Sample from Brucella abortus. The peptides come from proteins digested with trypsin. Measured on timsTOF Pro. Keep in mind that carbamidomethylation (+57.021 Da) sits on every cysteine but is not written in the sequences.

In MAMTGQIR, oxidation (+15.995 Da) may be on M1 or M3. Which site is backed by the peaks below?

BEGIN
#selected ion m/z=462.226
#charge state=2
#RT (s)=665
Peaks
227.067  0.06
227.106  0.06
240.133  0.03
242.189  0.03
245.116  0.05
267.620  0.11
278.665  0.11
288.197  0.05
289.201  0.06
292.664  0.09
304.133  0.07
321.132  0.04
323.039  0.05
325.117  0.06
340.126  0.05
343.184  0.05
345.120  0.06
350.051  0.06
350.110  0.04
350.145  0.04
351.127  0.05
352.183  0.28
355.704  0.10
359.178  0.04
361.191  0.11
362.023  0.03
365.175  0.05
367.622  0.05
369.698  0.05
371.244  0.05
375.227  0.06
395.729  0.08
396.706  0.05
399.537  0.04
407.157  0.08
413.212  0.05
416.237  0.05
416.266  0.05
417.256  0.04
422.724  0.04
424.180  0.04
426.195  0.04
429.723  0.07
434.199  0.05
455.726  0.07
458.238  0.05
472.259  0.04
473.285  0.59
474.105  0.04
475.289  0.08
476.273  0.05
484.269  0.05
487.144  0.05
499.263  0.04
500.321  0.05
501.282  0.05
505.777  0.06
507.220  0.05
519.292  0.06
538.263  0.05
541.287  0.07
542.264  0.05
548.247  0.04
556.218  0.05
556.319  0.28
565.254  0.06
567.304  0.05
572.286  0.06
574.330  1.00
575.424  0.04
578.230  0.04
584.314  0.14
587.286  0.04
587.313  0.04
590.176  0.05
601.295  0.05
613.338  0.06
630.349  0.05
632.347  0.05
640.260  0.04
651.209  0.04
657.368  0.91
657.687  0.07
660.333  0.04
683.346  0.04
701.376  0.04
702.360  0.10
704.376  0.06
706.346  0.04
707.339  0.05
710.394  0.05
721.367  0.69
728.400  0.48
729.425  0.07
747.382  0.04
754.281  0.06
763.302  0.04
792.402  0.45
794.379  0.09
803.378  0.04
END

y6²⁺ at 361.191, y6 at 721.367 and y7 at 792.402: consistent with M3, not with M1. Position of the modification: M3. Written out: MAM(+15.99)TGQIR.

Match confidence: 99%
Assigned peaks:
416.266: y3
473.285: y4
574.330: y5
721.367: y6
361.191: y6²⁺
792.402: y7
396.706: y7²⁺
556.319: y5-H2O
278.665: y5-H2O²⁺
657.368: y6-CH4SO
352.183: y6-H2O²⁺